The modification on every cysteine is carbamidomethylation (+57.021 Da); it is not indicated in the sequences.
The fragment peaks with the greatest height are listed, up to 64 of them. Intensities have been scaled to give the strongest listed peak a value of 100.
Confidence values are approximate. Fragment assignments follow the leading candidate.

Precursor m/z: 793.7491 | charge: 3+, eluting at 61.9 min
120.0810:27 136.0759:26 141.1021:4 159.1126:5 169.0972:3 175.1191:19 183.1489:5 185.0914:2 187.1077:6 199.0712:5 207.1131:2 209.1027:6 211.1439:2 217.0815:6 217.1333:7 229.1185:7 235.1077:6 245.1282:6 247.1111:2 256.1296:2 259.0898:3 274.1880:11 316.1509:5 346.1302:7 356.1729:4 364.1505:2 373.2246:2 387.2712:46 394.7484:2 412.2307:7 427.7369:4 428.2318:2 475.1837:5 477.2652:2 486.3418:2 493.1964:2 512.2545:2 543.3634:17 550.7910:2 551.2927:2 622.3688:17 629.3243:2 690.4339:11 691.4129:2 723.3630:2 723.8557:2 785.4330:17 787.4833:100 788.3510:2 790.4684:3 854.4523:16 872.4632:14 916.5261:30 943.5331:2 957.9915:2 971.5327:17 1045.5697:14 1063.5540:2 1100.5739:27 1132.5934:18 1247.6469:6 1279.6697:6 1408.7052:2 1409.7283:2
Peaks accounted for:
| m/z | ion |
|---|---|
| 175.1191 | y1 +R |
| 274.1880 | y2 +V |
| 387.2712 | y3 +I |
| 486.3418 | y4 +V |
| 543.3634 | y5 +G |
| 690.4339 | y6 +F |
| 787.4833 | y7 +P |
| 916.5261 | y8 +E |
| 1045.5697 | y9 +E |
| 1132.5934 | y10 +S |
| 1279.6697 | y11 +F |
| 1408.7052 | y12 +E |
| 412.2307 | b4 |
| 622.3688 | b6 +PL |
| 785.4330 | b7 +Y |
| 872.4632 | b8 +S |
| 971.5327 | b9 +V |
| 1100.5739 | b10 +E |
| 550.7910 | b10++ |
| 1247.6469 | b11 +F |
| 854.4523 | b8-H2O |
| 477.2652 | b9-H2O++ |
| 723.3630 | b13-H2O++ |
| 723.8557 | b13-NH3++ |
| 943.5331 | a9 |
| 141.1021 | internal-AP-CO |
| 159.1126 | internal-SV-CO |
| 169.0972 | internal-AP |
| 183.1489 | internal-PL-CO |
| 185.0914 | internal-PS |
| 187.1077 | internal-SV |
| 199.0712 | internal-SE-H2O |
| 207.1131 | internal-FS-CO |
| 211.1439 | internal-PL |
| 217.0815 | internal-SE |
| 217.1333 | internal-PF-CO |
| 229.1185 | internal-VE |
| 235.1077 | internal-FS |
| 245.1282 | internal-PF |
| 256.1296 | internal-APS |
| 316.1509 | internal-SVE |
| 364.1505 | internal-EFS |
| 493.1964 | internal-EFSE |
| 120.0810 | immonium F |
| 136.0759 | immonium Y |
| 551.2927 | b10++ M+1 |
Peptide call: RAPSPLYSVEFSEEPFGVIVR (0.99)
Calculated monoisotopic mass: 2378.2270 Da; Error: -0.7 ppm; Matched intensity: 91%; From protein: Lysosomal alpha-glucosidase (GAA, P10253); Position in protein: 203-223; Organism: Homo sapiens

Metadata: Sample species: Homo sapiens. Fragmentation: HCD.